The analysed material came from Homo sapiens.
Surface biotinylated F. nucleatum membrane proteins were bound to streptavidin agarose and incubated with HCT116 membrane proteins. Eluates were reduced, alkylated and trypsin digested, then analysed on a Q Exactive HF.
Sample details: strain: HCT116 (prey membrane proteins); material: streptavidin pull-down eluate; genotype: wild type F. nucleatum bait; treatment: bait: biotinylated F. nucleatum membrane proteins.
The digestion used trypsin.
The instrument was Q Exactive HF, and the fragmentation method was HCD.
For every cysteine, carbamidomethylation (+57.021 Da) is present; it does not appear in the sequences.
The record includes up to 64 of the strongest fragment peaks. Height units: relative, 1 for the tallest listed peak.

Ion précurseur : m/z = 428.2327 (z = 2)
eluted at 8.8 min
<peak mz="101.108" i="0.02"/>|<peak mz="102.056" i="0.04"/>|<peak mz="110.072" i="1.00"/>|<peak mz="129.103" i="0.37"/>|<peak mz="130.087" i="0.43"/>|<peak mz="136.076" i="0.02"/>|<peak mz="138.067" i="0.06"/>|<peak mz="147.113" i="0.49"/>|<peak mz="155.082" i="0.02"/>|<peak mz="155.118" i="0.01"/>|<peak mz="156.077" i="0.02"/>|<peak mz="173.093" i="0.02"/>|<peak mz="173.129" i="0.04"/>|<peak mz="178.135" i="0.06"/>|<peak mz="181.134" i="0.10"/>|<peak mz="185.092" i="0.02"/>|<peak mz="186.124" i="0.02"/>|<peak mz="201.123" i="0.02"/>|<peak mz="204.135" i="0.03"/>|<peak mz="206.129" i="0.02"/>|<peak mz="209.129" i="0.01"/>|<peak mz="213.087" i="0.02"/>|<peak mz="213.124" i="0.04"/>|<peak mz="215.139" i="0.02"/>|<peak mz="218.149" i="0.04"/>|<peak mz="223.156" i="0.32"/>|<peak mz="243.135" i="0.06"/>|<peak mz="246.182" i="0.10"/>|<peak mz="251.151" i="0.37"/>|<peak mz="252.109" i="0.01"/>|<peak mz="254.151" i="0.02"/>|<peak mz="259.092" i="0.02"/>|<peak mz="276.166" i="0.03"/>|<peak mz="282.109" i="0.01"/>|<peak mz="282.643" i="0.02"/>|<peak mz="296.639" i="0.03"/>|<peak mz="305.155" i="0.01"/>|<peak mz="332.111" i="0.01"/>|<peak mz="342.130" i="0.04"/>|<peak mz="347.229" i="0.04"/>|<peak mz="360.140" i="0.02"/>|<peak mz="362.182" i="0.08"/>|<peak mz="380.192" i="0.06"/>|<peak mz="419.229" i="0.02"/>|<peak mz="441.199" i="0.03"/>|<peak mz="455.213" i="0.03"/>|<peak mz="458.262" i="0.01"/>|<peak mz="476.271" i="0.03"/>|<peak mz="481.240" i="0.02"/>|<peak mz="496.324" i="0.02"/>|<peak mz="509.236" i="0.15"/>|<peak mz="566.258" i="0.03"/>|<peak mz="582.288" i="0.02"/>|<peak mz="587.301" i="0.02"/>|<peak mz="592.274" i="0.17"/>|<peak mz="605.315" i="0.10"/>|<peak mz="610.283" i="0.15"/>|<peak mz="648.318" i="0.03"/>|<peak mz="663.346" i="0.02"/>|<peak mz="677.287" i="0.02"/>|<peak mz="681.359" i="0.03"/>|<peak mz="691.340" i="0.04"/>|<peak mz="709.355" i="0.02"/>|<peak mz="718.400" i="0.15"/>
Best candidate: HLEDTLK
Estimated probability: 90%
Cleavages seen: 4 of 6
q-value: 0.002
Order taken from the database: D4-L6
Matched peaks:
  101.108 K immonium
  102.056 E immonium
  110.072 H immonium
  129.103 y1-H2O
  130.087 y1-NH3
  147.113 y1
  215.139 int(TL)
  223.156 a2
  243.135 int(LE)
  251.151 b2
  362.182 b3-H2O
  380.192 b3
  419.229 precursor-H2O++
  458.262 y4-H2O
  476.271 y4
  587.301 y5-H2O
  605.315 y5
  681.359 a6
  691.340 b6-H2O
  709.355 b6
  718.400 y6